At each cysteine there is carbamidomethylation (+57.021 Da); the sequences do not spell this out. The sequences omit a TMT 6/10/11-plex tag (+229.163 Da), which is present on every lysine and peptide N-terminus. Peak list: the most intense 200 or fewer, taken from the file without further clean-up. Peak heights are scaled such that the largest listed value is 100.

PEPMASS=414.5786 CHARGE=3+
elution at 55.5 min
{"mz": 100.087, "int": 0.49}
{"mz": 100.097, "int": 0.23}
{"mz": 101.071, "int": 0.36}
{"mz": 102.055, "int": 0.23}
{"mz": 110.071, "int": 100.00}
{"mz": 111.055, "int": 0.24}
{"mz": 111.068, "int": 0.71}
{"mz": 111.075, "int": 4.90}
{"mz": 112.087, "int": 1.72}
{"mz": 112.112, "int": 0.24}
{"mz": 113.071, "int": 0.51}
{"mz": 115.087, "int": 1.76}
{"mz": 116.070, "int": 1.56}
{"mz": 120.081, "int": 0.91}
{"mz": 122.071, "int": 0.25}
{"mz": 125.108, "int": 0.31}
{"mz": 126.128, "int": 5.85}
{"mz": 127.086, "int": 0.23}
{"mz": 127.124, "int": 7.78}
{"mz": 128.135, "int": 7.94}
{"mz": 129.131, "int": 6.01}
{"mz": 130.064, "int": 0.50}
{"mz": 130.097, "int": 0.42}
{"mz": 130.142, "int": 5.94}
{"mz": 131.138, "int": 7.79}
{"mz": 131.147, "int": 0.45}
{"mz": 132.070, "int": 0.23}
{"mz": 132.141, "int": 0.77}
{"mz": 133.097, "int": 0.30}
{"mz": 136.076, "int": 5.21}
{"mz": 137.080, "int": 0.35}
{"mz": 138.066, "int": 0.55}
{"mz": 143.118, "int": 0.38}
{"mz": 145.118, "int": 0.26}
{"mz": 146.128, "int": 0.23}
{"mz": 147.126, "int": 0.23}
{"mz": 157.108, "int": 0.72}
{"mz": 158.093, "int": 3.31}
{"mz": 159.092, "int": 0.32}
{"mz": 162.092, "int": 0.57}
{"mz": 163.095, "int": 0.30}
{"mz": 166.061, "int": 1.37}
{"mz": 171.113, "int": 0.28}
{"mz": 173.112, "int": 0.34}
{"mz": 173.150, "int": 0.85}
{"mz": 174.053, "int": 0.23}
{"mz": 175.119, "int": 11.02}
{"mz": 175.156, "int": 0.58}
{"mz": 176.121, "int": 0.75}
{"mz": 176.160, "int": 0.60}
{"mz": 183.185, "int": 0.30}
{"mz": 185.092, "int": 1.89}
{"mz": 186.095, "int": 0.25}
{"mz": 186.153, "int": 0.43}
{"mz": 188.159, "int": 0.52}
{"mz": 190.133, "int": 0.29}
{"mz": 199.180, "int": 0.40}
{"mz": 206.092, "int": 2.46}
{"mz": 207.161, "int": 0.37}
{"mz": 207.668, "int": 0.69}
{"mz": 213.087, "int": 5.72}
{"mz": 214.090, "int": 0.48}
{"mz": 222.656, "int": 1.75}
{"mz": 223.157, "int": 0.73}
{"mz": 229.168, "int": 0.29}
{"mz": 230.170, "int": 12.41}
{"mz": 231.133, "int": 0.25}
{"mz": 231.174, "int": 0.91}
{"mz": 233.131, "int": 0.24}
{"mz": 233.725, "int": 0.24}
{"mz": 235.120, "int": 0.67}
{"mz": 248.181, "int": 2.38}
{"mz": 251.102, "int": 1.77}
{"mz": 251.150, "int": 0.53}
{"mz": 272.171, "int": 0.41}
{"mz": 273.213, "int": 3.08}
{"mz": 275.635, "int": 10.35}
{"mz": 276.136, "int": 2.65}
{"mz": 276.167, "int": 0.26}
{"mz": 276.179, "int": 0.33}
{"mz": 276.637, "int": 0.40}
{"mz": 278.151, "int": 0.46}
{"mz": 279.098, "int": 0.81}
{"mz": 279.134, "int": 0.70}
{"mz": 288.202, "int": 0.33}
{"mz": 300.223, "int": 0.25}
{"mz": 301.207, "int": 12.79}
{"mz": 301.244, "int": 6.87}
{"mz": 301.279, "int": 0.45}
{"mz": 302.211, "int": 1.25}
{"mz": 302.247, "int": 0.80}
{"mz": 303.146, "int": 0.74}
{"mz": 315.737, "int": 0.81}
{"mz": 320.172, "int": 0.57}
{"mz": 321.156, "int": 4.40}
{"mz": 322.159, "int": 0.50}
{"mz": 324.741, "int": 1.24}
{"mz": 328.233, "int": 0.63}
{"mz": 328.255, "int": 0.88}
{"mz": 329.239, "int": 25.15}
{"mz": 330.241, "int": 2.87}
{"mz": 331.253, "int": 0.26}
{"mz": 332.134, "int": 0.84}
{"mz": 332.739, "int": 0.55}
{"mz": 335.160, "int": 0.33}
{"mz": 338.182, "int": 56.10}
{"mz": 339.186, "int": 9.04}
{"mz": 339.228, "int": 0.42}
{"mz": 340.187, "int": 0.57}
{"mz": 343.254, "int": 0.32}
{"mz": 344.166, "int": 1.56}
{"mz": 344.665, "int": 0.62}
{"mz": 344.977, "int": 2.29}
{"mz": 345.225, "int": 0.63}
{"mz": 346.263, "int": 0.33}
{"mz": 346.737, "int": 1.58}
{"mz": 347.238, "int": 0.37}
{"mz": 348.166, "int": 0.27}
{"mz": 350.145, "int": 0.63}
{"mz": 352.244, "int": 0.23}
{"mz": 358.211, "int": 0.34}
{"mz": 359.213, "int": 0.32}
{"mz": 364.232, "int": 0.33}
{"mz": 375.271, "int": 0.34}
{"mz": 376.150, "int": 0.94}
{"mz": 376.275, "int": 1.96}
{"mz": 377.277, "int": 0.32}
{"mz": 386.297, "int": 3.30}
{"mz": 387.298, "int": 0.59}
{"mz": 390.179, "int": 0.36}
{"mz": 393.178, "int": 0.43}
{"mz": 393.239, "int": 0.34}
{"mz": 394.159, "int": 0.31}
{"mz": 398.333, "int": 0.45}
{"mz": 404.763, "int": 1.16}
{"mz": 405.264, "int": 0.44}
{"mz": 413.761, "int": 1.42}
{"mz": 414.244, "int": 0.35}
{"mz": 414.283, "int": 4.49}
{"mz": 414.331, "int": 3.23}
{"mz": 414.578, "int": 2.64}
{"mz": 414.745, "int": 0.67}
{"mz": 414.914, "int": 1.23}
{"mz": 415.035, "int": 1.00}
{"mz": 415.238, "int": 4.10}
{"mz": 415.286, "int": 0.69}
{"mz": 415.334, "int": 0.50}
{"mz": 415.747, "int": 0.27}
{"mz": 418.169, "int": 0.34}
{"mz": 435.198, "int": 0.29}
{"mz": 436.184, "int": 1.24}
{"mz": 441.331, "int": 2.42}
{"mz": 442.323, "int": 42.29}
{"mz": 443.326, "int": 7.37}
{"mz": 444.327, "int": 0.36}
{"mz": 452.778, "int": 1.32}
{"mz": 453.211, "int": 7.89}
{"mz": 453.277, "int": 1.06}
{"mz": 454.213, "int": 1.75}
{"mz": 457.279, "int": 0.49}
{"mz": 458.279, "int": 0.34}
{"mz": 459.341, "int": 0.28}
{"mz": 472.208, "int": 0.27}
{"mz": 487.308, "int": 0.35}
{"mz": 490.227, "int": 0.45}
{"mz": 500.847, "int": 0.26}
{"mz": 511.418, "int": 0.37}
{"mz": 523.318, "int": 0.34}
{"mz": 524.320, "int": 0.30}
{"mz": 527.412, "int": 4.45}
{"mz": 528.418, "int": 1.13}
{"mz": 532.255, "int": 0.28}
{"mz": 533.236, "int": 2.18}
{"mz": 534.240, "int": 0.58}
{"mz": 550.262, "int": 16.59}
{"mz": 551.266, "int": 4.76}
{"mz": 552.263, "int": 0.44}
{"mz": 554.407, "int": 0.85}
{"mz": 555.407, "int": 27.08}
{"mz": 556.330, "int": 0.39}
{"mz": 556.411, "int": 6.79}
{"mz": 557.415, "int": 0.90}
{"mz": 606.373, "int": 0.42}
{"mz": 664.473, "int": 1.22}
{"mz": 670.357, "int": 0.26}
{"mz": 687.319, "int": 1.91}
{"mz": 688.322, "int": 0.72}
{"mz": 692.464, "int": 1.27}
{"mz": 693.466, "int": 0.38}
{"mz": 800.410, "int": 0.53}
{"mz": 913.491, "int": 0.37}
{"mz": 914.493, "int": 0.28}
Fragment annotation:
- 110.071: H immonium
- 111.075: H immonium+i
- 112.087: R-17 immonium
- 126.128: tag reporter
- 127.124: tag reporter
- 128.135: tag reporter
- 129.131: tag reporter
- 130.142: tag reporter
- 131.138: tag reporter
- 131.147: tag reporter
- 132.141: tag reporter+i
- 136.076: Y immonium
- 137.080: Y immonium+i
- 157.108: y1-18
- 158.093: y1-17
- 175.119: y1
- 176.121: y1+i
- 185.092: int. PD-28
- 186.095: int. PD-28+i
- 213.087: int. PD
- 214.090: int. PD+i
- 223.157: int. IH-28
- 230.170: whole tag
- 231.174: whole tag+i
- 235.120: int. HP
- 251.102: int. DY-28
- 251.150: int. IH
- 275.635: y4(2+)
- 276.136: y4(2+)+i
- 276.637: y4(2+)+2i
- 279.098: int. DY
- 301.244: a1
- 302.247: a1+i
- 320.172: y2-18
- 321.156: y2-17
- 322.159: y2-17+i
- 329.239: b1
- 330.241: b1+i
- 335.160: y5-18(2+)
- 338.182: y2
- 339.186: y2+i
- 340.187: y2+2i
- 344.166: y5(2+)
- 344.665: y5(2+)+i
- 346.737: b4(2+)
- 347.238: b4(2+)+i
- 350.145: int. HPD
- 364.232: int. IIH
- 376.150: int. PDY
- 414.578: parent(3+)
- 414.914: parent(3+)+i
- 435.198: y3-18
- 436.184: y3-17
- 442.323: b2
- 443.326: b2+i
- 444.327: b2+2i
- 452.778: b6(2+)
- 453.211: y3
- 453.277: b6(2+)+i
- 454.213: y3+i
- 527.412: a3
- 528.418: a3+i
- 532.255: y4-18
- 533.236: y4-17
- 534.240: y4-17+i
- 550.262: y4
- 551.266: y4+i
- 555.407: b3
- 556.411: b3+i
- 557.415: b3+2i
- 664.473: a4
- 687.319: y5
- 688.322: y5+i
- 692.464: b4
- 693.466: b4+i
- 800.410: y6
- 913.491: y7
- 914.493: y7+i
ID: VIIHPDYR
Posterior probability: 0.99
Alternative assignments: none in contention
Elemental formula: C55[13C]4H93N14[15N]O14
Calculated monoisotopic mass: 1240.7131 Da
Precursor error: +0.7 ppm
Bonds covered: 7 of 7
Species: Bos taurus

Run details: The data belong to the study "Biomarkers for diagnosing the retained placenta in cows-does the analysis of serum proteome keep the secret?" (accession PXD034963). The sample was prepared from Bos taurus. Sample conditions: material: serum; time: 12-24 h after calving; mixed groups: retained placenta and physiologic puerperium samples plus pooled internal standard. The proteins underwent trypsin digestion. The peptides were measured on Q Exactive.